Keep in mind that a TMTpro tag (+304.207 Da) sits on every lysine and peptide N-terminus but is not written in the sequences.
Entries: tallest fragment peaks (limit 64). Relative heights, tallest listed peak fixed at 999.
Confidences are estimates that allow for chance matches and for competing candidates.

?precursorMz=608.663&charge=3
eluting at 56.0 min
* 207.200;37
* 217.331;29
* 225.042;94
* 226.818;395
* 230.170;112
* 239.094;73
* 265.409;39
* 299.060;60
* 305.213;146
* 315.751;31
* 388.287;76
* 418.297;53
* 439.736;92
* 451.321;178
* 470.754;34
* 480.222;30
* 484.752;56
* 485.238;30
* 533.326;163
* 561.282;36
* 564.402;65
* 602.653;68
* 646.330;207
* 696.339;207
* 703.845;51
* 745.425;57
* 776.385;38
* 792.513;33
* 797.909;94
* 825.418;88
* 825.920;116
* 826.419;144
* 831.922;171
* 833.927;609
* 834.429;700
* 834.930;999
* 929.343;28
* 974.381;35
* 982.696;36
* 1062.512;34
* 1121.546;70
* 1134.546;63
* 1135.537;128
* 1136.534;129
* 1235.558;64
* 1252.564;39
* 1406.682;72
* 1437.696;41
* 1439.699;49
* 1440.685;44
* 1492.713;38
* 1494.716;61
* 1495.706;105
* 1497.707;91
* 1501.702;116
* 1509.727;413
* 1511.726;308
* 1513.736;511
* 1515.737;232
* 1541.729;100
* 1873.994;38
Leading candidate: unassigned

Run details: Digestion: trypsin. Measured on Orbitrap Fusion Lumos.